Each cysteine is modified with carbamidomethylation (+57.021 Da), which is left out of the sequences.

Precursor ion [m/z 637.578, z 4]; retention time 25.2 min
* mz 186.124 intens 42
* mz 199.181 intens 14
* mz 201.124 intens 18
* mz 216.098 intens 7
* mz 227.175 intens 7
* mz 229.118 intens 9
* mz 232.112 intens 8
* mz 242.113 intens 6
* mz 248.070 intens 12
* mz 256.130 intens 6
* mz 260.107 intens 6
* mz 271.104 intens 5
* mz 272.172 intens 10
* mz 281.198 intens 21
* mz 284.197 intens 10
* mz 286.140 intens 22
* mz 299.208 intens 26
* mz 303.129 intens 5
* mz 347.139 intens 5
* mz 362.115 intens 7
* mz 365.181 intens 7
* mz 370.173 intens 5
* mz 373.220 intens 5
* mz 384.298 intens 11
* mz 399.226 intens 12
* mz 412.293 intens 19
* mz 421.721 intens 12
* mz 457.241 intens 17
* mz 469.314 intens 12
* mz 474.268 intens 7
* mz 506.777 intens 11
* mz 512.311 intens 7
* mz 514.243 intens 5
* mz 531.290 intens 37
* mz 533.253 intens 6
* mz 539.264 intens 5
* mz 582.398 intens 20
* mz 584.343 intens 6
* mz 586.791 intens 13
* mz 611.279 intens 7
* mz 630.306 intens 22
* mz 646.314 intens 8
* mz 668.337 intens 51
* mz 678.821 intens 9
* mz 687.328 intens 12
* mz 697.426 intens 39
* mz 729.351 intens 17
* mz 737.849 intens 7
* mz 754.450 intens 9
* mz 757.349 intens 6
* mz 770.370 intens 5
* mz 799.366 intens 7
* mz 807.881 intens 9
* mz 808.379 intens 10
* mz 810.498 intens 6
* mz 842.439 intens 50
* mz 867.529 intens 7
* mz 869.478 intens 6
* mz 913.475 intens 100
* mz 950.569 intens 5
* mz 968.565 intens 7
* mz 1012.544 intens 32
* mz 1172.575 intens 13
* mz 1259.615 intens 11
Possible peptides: no confident match
Precursor neutral mass: 2546.283 Da

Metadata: Protein digestion was performed with trypsin. Fragmentation: HCD; instrument: Q Exactive.